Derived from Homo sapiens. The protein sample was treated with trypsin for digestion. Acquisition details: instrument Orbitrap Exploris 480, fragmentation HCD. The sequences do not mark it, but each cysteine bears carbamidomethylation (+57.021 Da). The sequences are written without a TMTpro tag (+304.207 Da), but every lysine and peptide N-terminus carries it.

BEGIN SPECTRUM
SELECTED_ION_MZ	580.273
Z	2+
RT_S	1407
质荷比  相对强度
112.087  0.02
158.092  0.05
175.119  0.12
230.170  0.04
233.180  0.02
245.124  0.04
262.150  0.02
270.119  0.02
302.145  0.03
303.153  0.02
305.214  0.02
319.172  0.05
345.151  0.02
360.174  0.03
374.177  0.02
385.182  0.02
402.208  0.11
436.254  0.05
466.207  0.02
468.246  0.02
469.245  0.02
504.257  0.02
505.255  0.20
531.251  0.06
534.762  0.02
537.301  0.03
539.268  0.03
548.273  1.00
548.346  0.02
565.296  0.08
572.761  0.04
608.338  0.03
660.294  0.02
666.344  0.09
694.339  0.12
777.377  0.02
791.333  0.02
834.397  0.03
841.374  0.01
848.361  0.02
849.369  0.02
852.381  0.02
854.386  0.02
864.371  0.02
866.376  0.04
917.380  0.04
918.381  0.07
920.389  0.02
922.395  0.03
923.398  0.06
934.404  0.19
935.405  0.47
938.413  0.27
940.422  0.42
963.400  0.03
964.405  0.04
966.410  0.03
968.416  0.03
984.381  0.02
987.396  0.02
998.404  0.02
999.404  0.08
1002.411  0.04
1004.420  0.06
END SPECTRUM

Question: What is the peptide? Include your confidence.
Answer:
#1 MEEM(+15.99)GSR (confidence 0.99)

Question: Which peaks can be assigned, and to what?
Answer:
| m/z | ion |
|---|---|
| 112.087 | R-NH3 immonium |
| 158.092 | y1-NH3 |
| 175.119 | y1 |
| 245.124 | y2-NH3 |
| 262.150 | y2 |
| 302.145 | y3-NH3 |
| 305.214 | whole tag |
| 319.172 | y3 |
| 402.208 | y4-CH4SO |
| 436.254 | b1 |
| 466.207 | y4 |
| 531.251 | y5-CH4SO |
| 537.301 | a2 |
| 548.273 | parent-CH4SO²⁺ |
| 565.296 | b2 |
| 660.294 | y6-CH4SO |
| 666.344 | a3 |
| 694.339 | b3 |
| 777.377 | b4-CH4SO |
| 834.397 | b5-CH4SO |
| 841.374 | b4 |

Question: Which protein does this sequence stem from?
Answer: Apolipoprotein E (APOE, P02649), residues 236 to 242.

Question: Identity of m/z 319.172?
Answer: Peak at m/z 319.172, assigned y3: the last 3 residues (GSR), charge 1+.

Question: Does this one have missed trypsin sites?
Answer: No, none.